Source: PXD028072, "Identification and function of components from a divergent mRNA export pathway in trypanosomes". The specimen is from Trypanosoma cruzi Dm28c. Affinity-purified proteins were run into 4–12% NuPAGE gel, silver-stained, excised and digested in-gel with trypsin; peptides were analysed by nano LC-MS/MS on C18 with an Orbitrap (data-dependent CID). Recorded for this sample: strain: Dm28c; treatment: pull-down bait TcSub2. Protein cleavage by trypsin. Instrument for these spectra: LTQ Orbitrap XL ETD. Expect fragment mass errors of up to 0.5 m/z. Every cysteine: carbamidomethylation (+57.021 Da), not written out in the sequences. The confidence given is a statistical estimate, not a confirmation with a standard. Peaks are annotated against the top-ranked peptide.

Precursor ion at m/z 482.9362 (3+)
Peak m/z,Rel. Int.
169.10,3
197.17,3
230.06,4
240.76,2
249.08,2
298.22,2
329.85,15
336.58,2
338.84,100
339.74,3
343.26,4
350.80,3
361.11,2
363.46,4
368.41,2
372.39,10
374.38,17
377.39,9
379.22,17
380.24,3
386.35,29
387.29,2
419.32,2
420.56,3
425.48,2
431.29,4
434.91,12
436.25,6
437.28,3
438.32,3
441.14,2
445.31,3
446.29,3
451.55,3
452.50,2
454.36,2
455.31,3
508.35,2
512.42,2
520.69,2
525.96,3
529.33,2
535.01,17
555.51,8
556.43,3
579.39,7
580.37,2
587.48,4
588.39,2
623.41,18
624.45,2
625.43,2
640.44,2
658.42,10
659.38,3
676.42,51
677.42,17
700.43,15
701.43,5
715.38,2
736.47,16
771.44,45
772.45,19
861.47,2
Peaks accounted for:
ion	m/z
y3 +GFR	379.22
y5 +VT	579.39
y6 +P	676.42
y6++	338.84
y7++ +A	374.38
b5	587.48
b6 +I	700.43
b6++	350.80
b7 +A	771.44
b7++	386.35
b8++ +P	434.91
b10++ +VT	535.01
y6-H2O	658.42
y6-H2O++	329.85
b7-H2O++	377.39
y3 isotope	380.24
y5 isotope	580.37
b5 isotope	588.39
y6 isotope	677.42
b6 isotope	701.43
b7 isotope	772.45
Leading candidate: SKLEEIAPVTGFR
Probability correct: 0.99
Modifications: none
Molecular formula: C65H107N17O20
Calculated mass: 1445.7878 Da
Intensity explained: 72%
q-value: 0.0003
Measured neutral mass: 1445.787 Da
Order not fixed by the main ion series: S1-E5, V9-T10, G11-R13